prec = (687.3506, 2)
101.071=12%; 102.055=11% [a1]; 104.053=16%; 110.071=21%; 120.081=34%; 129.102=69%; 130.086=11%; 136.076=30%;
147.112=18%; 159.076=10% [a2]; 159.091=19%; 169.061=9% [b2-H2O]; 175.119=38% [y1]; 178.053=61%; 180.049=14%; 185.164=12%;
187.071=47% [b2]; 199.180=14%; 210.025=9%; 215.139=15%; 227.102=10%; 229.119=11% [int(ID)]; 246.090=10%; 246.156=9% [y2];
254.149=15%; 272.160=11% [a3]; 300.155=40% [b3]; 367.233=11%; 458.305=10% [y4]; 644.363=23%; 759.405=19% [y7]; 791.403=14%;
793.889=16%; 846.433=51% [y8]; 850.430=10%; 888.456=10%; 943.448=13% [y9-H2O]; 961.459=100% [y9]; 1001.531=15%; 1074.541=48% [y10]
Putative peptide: EGIIDSDGEVLAR, 99%
PTMs: none | Chemical formula: C57H96N16O23 | Bonds covered: 8 of 12 | Neutral mass: 1372.687 Da | Order taken from the database: E1-G2, D7-E9, V10-L11

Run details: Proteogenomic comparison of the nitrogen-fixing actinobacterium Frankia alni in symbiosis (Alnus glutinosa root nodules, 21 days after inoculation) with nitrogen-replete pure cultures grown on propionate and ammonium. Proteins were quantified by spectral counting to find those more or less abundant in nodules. Proteins were cut into peptides with trypsin. Data acquired on Q Exactive HF.